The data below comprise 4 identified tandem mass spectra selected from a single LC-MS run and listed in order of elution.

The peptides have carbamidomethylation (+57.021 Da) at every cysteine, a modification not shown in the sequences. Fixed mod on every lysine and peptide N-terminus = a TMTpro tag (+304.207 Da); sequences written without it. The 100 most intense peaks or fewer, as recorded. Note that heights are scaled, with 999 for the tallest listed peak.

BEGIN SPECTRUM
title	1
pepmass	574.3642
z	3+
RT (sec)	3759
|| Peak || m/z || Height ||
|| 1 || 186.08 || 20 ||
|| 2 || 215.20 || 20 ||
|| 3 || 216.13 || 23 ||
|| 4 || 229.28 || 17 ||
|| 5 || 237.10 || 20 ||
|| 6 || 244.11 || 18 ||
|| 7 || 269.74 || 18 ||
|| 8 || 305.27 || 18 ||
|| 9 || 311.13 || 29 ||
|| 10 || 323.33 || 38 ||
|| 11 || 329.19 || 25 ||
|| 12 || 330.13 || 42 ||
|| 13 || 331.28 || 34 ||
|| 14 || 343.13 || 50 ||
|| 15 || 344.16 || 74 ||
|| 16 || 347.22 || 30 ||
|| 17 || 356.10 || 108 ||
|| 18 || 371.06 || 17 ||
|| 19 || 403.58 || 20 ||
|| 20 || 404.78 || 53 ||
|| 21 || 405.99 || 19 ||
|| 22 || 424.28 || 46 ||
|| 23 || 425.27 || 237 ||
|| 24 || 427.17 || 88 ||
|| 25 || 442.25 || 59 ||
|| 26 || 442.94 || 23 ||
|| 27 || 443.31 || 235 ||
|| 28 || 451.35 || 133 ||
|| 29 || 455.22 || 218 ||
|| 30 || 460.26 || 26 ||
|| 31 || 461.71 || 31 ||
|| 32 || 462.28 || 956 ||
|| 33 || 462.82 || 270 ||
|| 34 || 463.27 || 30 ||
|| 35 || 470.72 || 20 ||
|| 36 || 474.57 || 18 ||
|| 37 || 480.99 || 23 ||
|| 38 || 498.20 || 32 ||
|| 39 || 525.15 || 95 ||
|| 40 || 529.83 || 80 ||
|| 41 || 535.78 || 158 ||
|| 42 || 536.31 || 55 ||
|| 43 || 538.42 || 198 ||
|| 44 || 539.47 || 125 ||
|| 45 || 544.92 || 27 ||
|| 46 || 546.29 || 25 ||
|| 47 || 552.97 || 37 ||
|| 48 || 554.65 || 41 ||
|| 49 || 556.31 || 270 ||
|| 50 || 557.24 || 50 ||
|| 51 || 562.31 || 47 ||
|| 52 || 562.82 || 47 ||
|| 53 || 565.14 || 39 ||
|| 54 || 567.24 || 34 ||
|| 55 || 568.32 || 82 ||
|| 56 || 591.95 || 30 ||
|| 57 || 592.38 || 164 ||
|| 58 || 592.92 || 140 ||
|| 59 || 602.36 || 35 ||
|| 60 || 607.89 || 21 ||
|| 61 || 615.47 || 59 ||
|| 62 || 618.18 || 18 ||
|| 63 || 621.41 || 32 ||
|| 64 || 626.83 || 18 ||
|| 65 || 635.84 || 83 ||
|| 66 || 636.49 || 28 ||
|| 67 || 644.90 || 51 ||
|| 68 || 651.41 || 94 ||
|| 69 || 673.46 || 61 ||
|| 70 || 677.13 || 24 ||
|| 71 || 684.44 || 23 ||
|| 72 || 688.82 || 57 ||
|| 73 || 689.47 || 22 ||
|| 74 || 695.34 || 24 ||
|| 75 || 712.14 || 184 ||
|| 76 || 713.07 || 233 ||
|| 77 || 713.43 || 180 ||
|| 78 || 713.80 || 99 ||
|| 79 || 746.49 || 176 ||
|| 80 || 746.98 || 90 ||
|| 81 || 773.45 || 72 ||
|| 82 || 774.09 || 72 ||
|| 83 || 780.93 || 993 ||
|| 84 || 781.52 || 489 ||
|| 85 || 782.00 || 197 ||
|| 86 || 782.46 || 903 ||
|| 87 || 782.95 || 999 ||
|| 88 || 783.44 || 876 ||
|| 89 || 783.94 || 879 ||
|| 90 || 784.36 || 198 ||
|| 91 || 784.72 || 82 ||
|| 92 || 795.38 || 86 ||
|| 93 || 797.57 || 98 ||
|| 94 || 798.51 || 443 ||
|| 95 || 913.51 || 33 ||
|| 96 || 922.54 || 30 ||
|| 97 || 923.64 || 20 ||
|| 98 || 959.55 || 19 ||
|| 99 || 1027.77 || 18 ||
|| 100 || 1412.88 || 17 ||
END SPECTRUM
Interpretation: AKDFLSK 0.99
Peak identities:
* 404.78 = b2 2+
* 451.35 = y1
* 462.28 = b3 2+
* 535.78 = b4 2+
* 538.42 = y2
* 592.38 = b5 2+
* 635.84 = b6 2+
* 651.41 = y3
* 673.46 = y6 2+
* 781.52 = y4-NH3
* 798.51 = y4
* 913.51 = y5

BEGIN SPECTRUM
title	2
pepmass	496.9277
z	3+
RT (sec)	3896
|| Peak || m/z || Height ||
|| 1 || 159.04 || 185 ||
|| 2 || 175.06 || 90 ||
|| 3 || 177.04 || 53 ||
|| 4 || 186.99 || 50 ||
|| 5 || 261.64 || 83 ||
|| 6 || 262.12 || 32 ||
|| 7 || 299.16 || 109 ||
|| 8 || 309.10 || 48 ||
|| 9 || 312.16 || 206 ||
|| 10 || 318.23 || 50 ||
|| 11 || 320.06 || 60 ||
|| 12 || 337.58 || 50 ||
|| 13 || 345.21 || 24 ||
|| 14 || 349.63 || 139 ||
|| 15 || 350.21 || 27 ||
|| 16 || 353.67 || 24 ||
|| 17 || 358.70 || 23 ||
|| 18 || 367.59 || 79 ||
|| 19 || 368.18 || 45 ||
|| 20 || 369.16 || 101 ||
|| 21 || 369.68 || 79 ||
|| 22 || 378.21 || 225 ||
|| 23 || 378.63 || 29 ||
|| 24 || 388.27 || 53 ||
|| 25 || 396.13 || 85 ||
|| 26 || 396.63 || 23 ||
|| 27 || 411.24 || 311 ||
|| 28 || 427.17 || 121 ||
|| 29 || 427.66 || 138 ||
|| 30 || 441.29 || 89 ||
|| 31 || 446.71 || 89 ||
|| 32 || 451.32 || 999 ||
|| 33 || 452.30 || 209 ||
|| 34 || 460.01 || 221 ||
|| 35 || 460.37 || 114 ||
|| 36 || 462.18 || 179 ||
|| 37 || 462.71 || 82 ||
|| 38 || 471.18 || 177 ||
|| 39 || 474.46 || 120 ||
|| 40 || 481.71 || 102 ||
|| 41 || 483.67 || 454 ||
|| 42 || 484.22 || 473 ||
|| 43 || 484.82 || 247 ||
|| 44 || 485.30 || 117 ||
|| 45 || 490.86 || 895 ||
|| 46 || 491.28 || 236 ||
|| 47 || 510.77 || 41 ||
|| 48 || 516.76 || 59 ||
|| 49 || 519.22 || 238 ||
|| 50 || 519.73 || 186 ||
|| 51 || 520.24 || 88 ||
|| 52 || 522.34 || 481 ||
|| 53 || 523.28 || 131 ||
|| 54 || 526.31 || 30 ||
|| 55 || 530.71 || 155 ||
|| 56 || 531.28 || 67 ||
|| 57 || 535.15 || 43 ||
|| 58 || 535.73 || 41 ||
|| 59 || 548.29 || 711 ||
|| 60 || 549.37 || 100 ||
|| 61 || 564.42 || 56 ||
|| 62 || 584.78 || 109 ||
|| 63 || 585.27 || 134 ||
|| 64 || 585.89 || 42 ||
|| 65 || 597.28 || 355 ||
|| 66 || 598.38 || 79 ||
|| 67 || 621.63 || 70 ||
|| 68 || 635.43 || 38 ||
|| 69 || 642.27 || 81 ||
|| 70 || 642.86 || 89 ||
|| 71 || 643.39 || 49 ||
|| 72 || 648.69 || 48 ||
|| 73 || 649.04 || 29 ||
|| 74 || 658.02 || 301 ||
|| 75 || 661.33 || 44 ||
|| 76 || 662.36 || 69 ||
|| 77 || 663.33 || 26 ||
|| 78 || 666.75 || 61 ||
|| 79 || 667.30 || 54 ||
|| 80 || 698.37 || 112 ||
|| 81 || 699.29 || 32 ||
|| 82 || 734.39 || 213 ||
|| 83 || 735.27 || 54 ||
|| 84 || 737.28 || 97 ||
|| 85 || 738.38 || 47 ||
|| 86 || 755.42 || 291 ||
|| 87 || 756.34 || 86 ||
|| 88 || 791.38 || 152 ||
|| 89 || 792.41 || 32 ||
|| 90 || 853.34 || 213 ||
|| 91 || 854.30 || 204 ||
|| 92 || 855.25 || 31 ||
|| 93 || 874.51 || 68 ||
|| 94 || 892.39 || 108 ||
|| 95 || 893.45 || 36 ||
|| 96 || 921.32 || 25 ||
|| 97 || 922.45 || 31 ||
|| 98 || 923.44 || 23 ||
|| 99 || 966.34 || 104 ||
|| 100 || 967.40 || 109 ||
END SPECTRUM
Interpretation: DGAWGTWVHR 0.99
Peak identities:
* 159.04 = Imm-W
* 175.06 = y1
* 299.16 = y4 2+
* 312.16 = y2
* 349.63 = y5 2+
* 378.21 = y6 2+
* 396.13 = b5 2+
* 411.24 = y3
* 446.71 = b6 2+
* 471.18 = y7 2+
* 490.86 = precursor-H2O 3+
* 530.71 = b7-H2O 2+
* 548.29 = b3
* 549.37 = b3 13C
* 597.28 = y4
* 598.38 = y4 13C
* 658.02 = b9 2+
* 698.37 = y5
* 699.29 = y5 13C
* 734.39 = b4
* 735.27 = b4 13C
* 755.42 = y6
* 756.34 = y6 13C
* 791.38 = b5
* 792.41 = b5 13C
* 892.39 = b6
* 893.45 = b6 13C

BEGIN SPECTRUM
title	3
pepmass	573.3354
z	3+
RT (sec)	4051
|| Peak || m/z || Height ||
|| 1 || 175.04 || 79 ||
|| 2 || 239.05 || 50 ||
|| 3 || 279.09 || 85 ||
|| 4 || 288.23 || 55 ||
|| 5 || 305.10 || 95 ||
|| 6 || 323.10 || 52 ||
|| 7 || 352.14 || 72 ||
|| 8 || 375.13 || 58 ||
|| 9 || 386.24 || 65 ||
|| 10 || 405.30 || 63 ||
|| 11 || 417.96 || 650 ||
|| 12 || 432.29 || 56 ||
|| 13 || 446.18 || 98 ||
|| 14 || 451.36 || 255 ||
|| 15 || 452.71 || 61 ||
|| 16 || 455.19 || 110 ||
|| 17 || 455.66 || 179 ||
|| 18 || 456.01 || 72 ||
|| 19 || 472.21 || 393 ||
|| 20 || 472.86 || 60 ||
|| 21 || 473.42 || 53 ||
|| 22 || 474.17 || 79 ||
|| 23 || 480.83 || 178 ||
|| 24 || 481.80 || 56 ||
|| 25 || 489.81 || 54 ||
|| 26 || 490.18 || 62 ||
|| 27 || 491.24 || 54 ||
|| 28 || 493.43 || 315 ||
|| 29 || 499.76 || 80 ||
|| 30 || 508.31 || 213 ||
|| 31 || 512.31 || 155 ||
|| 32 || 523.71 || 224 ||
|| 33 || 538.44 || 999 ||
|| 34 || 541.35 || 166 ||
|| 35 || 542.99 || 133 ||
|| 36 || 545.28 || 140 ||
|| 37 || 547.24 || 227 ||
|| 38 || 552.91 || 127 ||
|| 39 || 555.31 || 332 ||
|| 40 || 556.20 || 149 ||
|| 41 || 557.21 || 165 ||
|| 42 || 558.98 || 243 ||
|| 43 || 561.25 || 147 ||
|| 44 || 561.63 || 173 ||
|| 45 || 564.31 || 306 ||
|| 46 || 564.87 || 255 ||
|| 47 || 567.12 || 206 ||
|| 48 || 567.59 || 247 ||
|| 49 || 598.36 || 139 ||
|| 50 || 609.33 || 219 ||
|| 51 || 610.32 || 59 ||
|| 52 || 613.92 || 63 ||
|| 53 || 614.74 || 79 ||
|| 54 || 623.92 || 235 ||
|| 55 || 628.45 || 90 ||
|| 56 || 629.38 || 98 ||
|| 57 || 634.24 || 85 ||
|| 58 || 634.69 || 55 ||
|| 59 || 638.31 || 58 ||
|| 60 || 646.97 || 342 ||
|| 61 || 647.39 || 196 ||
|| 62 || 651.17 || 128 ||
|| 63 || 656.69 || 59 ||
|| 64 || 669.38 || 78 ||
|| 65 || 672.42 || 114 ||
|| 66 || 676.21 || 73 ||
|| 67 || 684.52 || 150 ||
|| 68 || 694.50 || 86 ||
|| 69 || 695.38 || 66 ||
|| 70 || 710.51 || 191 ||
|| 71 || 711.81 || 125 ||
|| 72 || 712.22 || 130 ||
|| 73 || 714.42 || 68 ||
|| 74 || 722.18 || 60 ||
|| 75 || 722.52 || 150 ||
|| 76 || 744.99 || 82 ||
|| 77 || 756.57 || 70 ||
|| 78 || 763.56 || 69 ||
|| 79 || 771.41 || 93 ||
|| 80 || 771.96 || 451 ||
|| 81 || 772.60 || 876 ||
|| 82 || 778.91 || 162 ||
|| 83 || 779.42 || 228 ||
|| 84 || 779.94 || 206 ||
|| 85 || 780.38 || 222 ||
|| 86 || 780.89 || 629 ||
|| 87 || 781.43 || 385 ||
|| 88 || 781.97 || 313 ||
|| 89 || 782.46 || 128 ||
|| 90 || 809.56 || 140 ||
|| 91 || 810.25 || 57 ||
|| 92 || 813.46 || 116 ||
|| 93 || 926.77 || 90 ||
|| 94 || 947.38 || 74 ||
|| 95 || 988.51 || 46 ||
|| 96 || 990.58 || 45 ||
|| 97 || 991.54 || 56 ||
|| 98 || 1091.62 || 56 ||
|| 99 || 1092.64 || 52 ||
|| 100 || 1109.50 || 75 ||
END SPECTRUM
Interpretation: LYLNTSIHPSIR 0.99
Peak identities:
* 175.04 = y1
* 288.23 = y2
* 305.10 = y5 2+
* 375.13 = y3
* 405.30 = y7 2+
* 455.66 = y8 2+
* 472.21 = y4
* 555.31 = b7 2+
* 567.59 = precursor-H2O 3+
* 609.33 = y5
* 610.32 = y5 13C
* 623.92 = b8 2+
* 651.17 = y11 2+
* 672.42 = b9 2+
* 694.50 = b3
* 722.52 = y6
* 772.60 = b11 2+
* 809.56 = y7
* 1091.62 = b7-H2O
* 1109.50 = b7

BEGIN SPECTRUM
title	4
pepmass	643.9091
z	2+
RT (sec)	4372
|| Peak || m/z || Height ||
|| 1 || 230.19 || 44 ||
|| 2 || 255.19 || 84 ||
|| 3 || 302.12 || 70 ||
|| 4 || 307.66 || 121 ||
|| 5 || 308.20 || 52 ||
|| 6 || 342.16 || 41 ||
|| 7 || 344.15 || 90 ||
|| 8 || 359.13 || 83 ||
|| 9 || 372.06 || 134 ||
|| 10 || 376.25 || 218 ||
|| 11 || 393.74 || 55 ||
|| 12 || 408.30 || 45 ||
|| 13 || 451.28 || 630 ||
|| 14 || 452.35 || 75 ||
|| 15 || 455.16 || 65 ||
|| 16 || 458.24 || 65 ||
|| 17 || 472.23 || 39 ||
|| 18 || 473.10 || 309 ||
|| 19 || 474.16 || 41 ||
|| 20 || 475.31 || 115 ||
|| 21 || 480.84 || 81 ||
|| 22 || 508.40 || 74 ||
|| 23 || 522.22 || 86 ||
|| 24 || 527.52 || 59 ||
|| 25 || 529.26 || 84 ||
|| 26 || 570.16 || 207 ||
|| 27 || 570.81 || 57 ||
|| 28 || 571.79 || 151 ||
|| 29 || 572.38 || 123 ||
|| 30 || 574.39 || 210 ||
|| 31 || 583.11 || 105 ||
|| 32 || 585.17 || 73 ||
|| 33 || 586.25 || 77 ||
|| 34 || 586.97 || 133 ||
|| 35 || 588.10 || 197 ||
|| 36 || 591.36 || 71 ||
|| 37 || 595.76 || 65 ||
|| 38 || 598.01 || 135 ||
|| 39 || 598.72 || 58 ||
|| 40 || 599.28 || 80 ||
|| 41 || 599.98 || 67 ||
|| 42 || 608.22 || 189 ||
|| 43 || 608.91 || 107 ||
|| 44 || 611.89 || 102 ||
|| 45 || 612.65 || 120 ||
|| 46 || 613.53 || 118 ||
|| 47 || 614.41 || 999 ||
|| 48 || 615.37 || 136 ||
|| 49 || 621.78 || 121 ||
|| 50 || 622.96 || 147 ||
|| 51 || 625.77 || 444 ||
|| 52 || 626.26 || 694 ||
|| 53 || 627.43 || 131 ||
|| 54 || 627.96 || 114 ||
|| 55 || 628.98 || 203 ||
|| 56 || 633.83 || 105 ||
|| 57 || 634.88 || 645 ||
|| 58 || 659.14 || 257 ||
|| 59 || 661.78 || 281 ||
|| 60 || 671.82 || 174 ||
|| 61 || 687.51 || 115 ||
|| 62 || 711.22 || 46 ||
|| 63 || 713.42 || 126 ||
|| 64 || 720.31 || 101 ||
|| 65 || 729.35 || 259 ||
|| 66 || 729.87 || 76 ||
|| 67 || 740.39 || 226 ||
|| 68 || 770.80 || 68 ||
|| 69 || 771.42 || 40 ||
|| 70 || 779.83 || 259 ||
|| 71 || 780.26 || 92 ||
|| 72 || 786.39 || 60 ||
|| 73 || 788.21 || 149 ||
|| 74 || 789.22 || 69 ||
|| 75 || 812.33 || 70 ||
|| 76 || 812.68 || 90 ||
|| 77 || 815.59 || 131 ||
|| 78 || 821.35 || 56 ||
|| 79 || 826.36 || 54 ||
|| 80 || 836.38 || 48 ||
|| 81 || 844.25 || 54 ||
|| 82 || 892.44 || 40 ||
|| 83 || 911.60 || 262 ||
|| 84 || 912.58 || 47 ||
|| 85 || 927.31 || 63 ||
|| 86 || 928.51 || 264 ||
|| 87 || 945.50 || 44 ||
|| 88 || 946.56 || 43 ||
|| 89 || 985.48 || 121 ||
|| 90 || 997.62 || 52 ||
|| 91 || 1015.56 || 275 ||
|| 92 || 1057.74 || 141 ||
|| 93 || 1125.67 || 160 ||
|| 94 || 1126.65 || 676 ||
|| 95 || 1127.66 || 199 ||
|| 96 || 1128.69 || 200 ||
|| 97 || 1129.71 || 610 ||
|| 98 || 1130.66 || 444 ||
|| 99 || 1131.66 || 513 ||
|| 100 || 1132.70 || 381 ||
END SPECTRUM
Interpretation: AVVLQLSPR 0.90
Peak identities:
* 255.19 = y2-NH3
* 342.16 = y3-NH3
* 359.13 = y3
* 376.25 = b1
* 455.16 = y4-NH3
* 472.23 = y4
* 475.31 = b2
* 574.39 = b3
* 634.88 = precursor-H2O 2+
* 687.51 = b4
* 713.42 = y6
* 815.59 = b5
* 911.60 = y8
* 912.58 = y8 13C
* 928.51 = b6
* 997.62 = b7-H2O
* 1015.56 = b7

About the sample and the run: Sample from Streptomyces formicae. The sample: material: whole-cell biomass; medium: SFM agar; time: 5 days growth. Digestion protease: trypsin. Precursors were fragmented using CID; instrument: Orbitrap Eclipse. MS2 resolution: low (0.5 m/z tolerance).